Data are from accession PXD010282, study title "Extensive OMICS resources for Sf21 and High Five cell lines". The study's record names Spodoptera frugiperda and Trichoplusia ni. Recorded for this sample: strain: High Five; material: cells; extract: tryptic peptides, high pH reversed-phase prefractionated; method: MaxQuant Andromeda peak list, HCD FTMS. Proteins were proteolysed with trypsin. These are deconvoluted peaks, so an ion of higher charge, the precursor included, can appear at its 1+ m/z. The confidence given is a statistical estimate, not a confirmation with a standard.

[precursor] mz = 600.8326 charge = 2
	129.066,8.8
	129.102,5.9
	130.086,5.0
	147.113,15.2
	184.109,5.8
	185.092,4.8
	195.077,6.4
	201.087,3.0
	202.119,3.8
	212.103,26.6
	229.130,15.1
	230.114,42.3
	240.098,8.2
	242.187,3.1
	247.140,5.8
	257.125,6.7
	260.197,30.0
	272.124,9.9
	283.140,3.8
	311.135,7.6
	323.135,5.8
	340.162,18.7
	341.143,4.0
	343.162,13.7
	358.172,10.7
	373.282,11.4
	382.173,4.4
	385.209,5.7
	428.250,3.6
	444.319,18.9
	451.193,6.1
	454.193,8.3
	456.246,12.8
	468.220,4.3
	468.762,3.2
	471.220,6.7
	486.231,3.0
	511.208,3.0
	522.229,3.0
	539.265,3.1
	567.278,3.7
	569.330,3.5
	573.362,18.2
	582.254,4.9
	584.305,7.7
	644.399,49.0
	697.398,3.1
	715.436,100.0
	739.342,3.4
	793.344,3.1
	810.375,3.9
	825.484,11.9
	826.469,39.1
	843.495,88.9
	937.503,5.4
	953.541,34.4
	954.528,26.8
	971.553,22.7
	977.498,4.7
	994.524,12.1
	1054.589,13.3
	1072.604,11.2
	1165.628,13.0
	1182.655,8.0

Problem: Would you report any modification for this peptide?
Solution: None.

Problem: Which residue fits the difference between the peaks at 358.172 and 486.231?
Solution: Here the gap is 128.059, a match for glutamine (Q) with its residue mass of 128.059.

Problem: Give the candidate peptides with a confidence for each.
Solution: GATQQAAEAILK [99%]

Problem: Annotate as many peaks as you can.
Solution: 147.113 (y1); 260.197 (y2); 373.282 (y3); 444.319 (y4); 573.362 (y5); 644.399 (y6); 715.436 (y7); 843.495 (y8); 971.553 (y9); 1072.604 (y10); 129.066 (b2); 230.114 (b3); 358.172 (b4); 486.231 (b5); 129.102 (y1-H2O); 130.086 (y1-NH3); 242.187 (y2-H2O); 825.484 (y8-H2O); 826.469 (y8-NH3); 953.541 (y9-H2O); 954.528 (y9-NH3); 1054.589 (y10-H2O); 212.103 (b3-H2O); 340.162 (b4-H2O); 341.143 (b4-NH3); 468.220 (b5-H2O); 739.342 (b8-H2O); 810.375 (b9-H2O); 202.119 (a3); 201.087 (internal AE); 229.130 (internal QQ-CO); 257.125 (internal QQ); 272.124 (internal AAE); 343.162 (internal AAEA); 385.209 (internal AEAI)

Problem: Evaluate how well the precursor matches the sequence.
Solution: Using the theoretical m/z of 600.8328, one obtains an error of -0.3 ppm.

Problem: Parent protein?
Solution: Probable ATP-dependent RNA helicase DDX46 (LOC118271814, A0A9R0D888, Spodoptera frugiperda), residues 873 to 884; number of other genes with the same peptide: 2.